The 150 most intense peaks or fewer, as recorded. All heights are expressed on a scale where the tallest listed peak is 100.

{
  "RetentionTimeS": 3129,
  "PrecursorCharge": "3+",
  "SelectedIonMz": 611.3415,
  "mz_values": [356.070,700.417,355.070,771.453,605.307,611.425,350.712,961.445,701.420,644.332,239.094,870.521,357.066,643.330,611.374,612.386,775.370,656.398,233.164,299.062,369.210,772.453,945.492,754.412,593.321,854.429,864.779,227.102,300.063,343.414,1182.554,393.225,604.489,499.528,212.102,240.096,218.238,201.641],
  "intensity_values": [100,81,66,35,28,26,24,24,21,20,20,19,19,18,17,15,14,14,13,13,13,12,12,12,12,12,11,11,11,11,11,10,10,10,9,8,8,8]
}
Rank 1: FATASALAASAVAPLLMAR
Probability correct: 60%
Peaks accounted for: 350.712: y6²⁺, 644.332: b7-H2O, 700.417: y6, 701.420: y6 13C, 771.453: y7, 772.453: y7 13C, 870.521: y8

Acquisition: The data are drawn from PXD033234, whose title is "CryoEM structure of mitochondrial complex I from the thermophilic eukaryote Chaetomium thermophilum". The sample was obtained from Thermochaetoides thermophila. Experimental condition: material: purified mitochondrial complex I. Proteins were digested with trypsin. Instrument: Orbitrap Fusion Lumos; fragmentation: HCD.